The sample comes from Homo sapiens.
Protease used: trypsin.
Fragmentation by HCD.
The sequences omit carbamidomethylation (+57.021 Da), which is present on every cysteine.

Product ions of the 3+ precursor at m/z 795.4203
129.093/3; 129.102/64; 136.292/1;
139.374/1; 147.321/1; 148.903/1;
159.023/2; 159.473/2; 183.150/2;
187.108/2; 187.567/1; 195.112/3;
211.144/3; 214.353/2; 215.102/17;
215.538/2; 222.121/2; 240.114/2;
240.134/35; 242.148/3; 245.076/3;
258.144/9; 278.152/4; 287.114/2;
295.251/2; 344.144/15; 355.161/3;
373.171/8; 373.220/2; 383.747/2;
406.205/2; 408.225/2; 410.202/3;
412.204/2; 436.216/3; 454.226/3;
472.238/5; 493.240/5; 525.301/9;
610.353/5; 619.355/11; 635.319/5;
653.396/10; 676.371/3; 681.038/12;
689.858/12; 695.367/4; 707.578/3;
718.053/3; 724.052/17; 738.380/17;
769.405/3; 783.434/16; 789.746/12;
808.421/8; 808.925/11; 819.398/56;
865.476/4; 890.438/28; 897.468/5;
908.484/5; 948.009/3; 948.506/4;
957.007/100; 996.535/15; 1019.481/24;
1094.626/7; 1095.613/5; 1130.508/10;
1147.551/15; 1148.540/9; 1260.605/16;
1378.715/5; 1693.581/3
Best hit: VDEKPSLGAVKLQEAPSAASQMK (0.99)
Calculated mass: 2383.2417 Da; Precursor mass error: -1.1 ppm; Bonds covered: 16 of 22; From protein: Protein PRRC2B (PRRC2B, Q5JSZ5); Precursor neutral mass: 2383.239 Da
Fragment annotation:
m/z 278.15: y2
m/z 406.21: y3
m/z 493.24: y4
m/z 635.32: y6
m/z 819.40: y8
m/z 410.20: y8++
m/z 890.44: y9
m/z 1019.48: y10
m/z 1147.55: y11
m/z 1260.61: y12
m/z 808.42: y16++
m/z 908.48: y18++
m/z 957.01: y19++
m/z 681.04: y20+++
m/z 724.05: y21+++
m/z 215.10: b2
m/z 344.14: b3
m/z 472.24: b4
m/z 769.41: b7
m/z 897.47: b9
m/z 996.54: b10
m/z 619.36: b12++
m/z 783.43: b15++
m/z 129.10: y1-H2O
m/z 1130.51: y11-NH3
m/z 948.01: y19-H2O++
m/z 948.51: y19-NH3++
m/z 454.23: b4-H2O
m/z 610.35: b12-H2O++
m/z 187.11: a2
m/z 789.75: parent-NH3+++
m/z 240.13: int. EK-H2O
m/z 242.15: int. LQ
m/z 245.08: int. DE
m/z 258.14: int. EK
m/z 355.16: int. DEK-H2O
m/z 373.17: int. DEK
m/z 525.30: int. PSLGAV
m/z 808.93: y16++ iso1